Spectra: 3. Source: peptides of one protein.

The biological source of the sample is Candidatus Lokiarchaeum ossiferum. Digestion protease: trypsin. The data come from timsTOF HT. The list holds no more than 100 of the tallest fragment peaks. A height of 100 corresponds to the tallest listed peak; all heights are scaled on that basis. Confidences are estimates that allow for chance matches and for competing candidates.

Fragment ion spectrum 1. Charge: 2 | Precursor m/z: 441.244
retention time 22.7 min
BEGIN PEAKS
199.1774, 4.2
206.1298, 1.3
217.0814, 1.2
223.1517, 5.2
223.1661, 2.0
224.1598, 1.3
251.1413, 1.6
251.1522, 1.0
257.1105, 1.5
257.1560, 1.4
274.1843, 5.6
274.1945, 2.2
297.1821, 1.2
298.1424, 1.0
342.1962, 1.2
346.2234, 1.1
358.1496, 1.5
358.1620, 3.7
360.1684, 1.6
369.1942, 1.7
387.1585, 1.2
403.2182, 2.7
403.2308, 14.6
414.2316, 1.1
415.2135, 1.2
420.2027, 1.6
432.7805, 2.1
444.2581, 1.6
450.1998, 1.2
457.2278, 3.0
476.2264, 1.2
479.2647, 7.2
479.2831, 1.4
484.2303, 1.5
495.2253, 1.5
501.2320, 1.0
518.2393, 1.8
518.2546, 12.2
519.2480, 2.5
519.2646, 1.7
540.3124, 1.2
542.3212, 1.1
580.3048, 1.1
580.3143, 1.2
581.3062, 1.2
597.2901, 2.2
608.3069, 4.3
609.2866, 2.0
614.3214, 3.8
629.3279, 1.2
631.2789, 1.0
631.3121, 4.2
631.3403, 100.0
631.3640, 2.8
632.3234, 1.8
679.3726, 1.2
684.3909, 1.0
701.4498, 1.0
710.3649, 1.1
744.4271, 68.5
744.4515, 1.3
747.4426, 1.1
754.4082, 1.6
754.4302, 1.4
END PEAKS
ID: HIIDEVR
Assignment confidence: almost certain, 99%
Interpreted peaks: 223.1517 (a2+); 251.1522 (b2+); 257.1560 (y2-NH3+); 274.1843 (y2+); 346.2234 (b3-H2O+); 358.1620 (int. IDE); 403.2308 (y3+); 457.2278 (int. IDEV); 479.2647 (b4+); 501.2320 (y4-NH3+); 518.2546 (y4+); 580.3143 (a5+); 608.3069 (b5+); 614.3214 (y5-NH3+); 631.3403 (y5+); 744.4271 (y6+)

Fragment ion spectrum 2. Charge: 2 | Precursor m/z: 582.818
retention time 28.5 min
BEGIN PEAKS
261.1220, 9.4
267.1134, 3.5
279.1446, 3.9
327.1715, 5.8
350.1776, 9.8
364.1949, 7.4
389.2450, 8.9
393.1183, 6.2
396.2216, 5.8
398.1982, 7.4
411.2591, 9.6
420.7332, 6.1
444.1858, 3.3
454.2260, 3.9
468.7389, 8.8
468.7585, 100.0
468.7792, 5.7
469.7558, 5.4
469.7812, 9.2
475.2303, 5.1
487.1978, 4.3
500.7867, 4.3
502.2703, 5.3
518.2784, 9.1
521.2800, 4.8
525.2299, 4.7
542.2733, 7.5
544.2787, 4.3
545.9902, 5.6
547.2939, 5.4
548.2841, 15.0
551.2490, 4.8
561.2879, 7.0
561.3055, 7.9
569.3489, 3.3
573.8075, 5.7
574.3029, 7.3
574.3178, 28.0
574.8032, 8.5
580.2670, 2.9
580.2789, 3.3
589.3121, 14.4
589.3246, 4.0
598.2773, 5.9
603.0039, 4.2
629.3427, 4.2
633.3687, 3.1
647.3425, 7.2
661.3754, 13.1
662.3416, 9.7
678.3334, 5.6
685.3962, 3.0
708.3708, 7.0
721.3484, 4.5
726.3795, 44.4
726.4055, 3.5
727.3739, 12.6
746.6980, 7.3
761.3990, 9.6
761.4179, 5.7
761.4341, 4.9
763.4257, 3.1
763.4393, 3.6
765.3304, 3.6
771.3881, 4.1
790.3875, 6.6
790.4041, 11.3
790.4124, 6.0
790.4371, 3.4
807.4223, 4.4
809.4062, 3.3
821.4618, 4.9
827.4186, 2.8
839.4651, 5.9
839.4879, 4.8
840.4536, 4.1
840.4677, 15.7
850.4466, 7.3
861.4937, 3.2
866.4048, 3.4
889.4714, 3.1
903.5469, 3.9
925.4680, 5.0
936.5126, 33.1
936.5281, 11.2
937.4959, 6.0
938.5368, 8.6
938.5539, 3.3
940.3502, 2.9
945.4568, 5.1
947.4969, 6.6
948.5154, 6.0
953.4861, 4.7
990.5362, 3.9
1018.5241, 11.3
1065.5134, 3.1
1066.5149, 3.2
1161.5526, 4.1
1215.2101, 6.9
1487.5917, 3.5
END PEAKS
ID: EVPIHAELEK
Assignment confidence: almost certain, 99%
Interpreted peaks: 389.2450 (y3+); 468.7585 (y8++); 518.2784 (y4+); 548.2841 (int. PIHAE); 573.8075 (precursor-H2O++); 574.3029 (precursor-NH3++); 574.8032 (precursor-NH3++ isotope); 589.3246 (y5+); 629.3427 (b6-H2O+); 647.3425 (b6+); 708.3708 (y6-H2O+); 726.3795 (y6+); 821.4618 (y7-H2O+); 839.4651 (y7+); 889.4714 (b8+); 936.5126 (y8+); 1018.5241 (b9+)

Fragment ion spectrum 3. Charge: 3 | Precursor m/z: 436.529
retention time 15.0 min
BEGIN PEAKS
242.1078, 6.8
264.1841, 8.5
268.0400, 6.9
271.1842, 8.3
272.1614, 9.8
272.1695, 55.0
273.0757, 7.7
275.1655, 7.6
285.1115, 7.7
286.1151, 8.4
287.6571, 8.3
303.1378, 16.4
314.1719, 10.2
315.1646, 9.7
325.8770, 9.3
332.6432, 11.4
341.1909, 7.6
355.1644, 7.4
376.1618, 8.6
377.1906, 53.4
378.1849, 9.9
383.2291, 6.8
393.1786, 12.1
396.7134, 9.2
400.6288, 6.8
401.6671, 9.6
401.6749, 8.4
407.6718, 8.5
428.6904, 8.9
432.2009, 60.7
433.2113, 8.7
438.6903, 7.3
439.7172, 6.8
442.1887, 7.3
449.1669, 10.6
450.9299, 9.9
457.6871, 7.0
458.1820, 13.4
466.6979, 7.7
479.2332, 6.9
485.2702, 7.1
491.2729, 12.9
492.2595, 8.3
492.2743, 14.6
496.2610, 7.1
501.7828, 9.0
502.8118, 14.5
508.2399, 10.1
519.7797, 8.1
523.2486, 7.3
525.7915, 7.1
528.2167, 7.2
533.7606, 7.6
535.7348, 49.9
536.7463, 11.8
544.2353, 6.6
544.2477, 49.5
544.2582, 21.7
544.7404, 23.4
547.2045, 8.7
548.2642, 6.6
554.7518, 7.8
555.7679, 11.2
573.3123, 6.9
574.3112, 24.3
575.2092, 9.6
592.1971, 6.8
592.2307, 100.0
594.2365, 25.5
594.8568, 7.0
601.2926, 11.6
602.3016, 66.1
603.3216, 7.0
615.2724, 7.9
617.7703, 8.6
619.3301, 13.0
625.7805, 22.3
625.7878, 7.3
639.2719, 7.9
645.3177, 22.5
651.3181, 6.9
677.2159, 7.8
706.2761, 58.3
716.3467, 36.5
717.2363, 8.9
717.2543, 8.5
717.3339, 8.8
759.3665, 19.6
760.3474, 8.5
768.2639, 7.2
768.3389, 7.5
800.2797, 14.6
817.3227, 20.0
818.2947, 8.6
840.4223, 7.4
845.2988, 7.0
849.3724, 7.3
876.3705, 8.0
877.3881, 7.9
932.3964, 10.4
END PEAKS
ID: GYRPQNC(+57.02)C(+57.02)PR
Assignment confidence: almost certain, 99%
Interpreted peaks: 272.1695 (y2+); 377.1906 (b3+); 432.2009 (y3+); 438.6903 (b7++); 457.6871 (y7-NH3++); 496.2610 (int. RPQN); 535.7348 (y8-NH3++); 544.2477 (y8++); 574.3112 (a5+); 575.2092 (y4-NH3+); 592.2307 (y4+); 602.3016 (b5+); 625.7805 (y9++); 706.2761 (y5+); 716.3467 (b6+); 876.3705 (b7+)

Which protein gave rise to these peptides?
Isoleucine--tRNA ligase (NEF87_004628, A0ABY6HXU0).

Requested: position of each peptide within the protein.
GYRPQNCCPR (174-183), EVPIHAELEK (299-308), HIIDEVR (879-885).

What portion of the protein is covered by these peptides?
2% of the protein: 27 of 1087 residues.